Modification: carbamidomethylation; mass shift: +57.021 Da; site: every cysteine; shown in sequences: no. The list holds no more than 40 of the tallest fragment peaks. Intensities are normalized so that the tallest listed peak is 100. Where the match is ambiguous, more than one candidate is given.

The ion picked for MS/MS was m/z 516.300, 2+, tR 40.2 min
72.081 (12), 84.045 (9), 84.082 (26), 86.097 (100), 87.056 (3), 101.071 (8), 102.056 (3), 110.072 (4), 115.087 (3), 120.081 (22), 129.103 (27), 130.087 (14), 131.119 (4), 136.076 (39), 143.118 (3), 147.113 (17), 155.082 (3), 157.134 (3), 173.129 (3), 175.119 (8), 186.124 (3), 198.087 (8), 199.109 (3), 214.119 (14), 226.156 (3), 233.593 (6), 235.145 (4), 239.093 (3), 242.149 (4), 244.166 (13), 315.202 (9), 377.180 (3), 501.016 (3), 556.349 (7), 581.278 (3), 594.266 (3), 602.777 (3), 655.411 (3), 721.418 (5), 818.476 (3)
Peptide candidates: {"[Carbamyl]-GIYVIQAPK": "99%"}
Formula: C48H78N12O13 | Monoisotopic mass: 1030.5811 Da | Explained intensity: 76% | Species: Homo sapiens | Measured neutral mass: 1030.585 Da
Fragment ions:
- imm. V, 72.081
- imm. Q-NH3, 84.045
- imm. K-NH3, 84.082
- imm. L/I, 86.097
- imm. Q, 101.071
- y(1)-H2O, 129.103
- y(1)-NH3, 130.087
- imm. Y, 136.076
- y(1), 147.113
- a(2), 186.124
- b(2), 214.119
- y(2)-H2O, 226.156
- internal-IQ, 242.149
- y(2), 244.166
- y(3), 315.202
- b(3), 377.180
- y(5), 556.349
- y(6), 655.411
- y(7), 818.476

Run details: The specimen is from Homo sapiens. Sample conditions: material: lung tissue; clinical group: lung squamous cell carcinoma tumor; method: label-free LC-MS/MS, Q Exactive, basic reversed-phase fractionation; fraction: bRPLC fraction 07. Proteolytic enzyme: trypsin. These are HCD spectra.